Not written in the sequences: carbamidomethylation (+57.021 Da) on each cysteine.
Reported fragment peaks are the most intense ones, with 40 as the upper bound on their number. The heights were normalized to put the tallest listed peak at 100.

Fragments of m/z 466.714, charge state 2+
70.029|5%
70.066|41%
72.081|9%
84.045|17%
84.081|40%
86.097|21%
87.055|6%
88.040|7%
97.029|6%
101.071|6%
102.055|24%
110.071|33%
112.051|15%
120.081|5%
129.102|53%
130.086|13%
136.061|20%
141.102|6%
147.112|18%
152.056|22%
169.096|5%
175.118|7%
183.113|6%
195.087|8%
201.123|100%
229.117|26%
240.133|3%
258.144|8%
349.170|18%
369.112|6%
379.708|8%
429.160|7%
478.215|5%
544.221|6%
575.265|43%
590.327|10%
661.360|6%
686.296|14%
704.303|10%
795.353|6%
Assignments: y1 = 147.112, y3 = 349.170, y4 = 478.215, y5 = 575.265, y6 = 704.303, b2 = 229.117, y1-H2O = 129.102, y1-NH3 = 130.086, y6-H2O = 686.296, a1 = 88.040, a2 = 201.123, internal PESD = 429.160, Imm-P = 70.066, Imm-E-H2O = 84.045, Imm-K-NH3 = 84.081, Imm-L/I = 86.097, Imm-E = 102.055
Shortlist:
- DLEPESDK, probability 0.99
Modifications: none
Molecular formula: C38H61N9O18
Calculated monoisotopic mass: 931.4135 Da
Backbone bonds with an ion: 5 of 7
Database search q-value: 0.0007
Protein: Apoptotic chromatin condensation inducer in the nucleus (ACIN1, A0A1D5QZ94)
Location: 516-523
Species: Macaca mulatta
Order taken from the database: D1-L2, S6-D7

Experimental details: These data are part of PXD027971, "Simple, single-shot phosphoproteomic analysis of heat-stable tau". Organisms in this study: Macaca mulatta and Rattus norvegicus. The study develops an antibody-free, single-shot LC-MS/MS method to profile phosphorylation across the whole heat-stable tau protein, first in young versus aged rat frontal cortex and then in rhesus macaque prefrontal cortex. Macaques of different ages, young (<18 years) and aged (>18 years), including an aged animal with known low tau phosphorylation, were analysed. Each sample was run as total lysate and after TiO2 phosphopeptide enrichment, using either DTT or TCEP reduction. Sample details: material: dorsolateral prefrontal cortex; time: 19.5 years of age; age group: aged, low tau phosphorylation; extract: heat-stable fraction, TiO2 phosphopeptide enrichment. The enzyme used for digestion was trypsin. Instrument: Q Exactive.